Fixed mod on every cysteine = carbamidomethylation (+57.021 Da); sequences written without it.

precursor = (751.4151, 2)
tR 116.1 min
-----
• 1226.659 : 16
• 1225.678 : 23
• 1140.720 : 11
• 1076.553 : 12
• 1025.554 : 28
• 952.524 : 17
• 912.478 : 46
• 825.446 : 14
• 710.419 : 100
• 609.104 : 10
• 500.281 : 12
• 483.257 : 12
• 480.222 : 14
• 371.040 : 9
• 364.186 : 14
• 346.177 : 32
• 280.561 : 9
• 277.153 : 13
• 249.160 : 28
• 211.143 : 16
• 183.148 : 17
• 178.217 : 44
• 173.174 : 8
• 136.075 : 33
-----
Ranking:
  LYSLLSDPIPEVR | very high
Formula: C69H112N16O21
Calculated mass: 1500.8188 Da
Error: -2.1 ppm
Intensity explained: 72%
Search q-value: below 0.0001
From protein: Regulatory-associated protein of mTOR (RPTOR, Q8N122)
Residues: 604-616
Protein's organism: Homo sapiens
Measured neutral mass: 1500.816 Da
Peak annotations: 500.281 y_4; 710.419 y_6 +PI; 825.446 y_7 +D; 912.478 y_8 +S; 1025.554 y_9 +L; 1225.678 y_11 +SL; 277.153 b_2 +LY; 364.186 b_3 +S; 483.257 y_4-NH3; 346.177 b_3-H2O; 249.160 a_2; 183.148 int. PI-CO; 211.143 int. PI; 136.075 imm Y

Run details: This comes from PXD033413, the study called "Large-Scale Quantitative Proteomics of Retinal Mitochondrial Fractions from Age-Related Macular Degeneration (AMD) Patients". Organism of origin: Homo sapiens. Conditions of this sample: material: retinal pigment epithelium, organelle-enriched fraction; clinical group: no AMD (Minnesota Grading System stage 1). The protease here was trypsin. Recorded on Orbitrap Fusion Lumos.